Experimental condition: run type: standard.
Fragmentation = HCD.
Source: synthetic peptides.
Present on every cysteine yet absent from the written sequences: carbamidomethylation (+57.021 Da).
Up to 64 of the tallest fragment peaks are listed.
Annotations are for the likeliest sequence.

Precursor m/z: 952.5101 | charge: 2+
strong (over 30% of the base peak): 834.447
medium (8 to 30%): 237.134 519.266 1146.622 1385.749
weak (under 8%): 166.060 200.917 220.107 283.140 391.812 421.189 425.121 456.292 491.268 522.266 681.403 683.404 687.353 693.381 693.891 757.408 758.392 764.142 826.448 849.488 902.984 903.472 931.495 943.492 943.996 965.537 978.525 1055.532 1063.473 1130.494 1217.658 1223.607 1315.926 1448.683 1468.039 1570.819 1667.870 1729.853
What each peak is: {"456.29": "y4", "681.40": "y7", "849.49": "y9", "978.53": "y10", "1146.62": "y12", "1217.66": "y13", "1385.75": "y15", "693.38": "y15^2", "757.41": "y16^2", "1570.82": "y17", "1667.87": "y18", "834.45": "y18^2", "902.98": "y19^2", "237.13": "b2", "519.27": "b5", "687.35": "b7", "758.39": "b8", "1055.53": "b11", "1223.61": "b13", "491.27": "a5", "943.49": "precursor-18^2", "944.00": "precursor-17^2", "283.14": "int PGQ", "522.27": "int PGQPAA"}
Best candidate: VHPGQPAAPAEPAPGAPALR (0.99)
Monoisotopic mass: 1903.0064 Da | Precursor error: -0.4 ppm | Matched intensity: 90% | Residues whose order the peaks leave open: P6-A7, P9-A10, P12-A13, P14-A16, P17-R20